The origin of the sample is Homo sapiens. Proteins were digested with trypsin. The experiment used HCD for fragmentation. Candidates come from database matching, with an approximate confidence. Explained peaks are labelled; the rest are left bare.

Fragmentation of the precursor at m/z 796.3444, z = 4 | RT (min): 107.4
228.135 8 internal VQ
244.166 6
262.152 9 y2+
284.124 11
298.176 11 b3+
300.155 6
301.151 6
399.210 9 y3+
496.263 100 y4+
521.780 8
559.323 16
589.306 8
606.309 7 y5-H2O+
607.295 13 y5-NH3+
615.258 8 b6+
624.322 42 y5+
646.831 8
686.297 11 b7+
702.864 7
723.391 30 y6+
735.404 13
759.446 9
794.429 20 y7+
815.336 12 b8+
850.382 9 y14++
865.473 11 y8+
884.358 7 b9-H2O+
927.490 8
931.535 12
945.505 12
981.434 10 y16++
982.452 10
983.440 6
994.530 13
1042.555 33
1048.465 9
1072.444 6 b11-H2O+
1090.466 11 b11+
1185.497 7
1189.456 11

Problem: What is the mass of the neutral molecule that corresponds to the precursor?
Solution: Multiplying (m/z − 1.00728) by 4 gives a neutral mass of 3181.348 Da.

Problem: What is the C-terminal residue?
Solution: R, arginine.

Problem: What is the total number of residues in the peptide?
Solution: 28 amino acid residues.

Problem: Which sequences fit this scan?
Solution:
  TPVSDDAESTSMFDMRC(+57.02)EEEAAVQPHSR (0.99)

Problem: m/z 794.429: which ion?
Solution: m/z 794.429 is y7+: the last 7 residues (AVQPHSR), charge 1+.

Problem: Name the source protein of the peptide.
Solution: LIM and calponin homology domains-containing protein 1 (LIMCH1, Q9UPQ0), residues 317 to 344.

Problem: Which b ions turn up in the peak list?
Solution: b3, b6, b7, b8 and b11.

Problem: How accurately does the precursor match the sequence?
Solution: The calculated m/z is 796.3419, so the error is +3.1 ppm.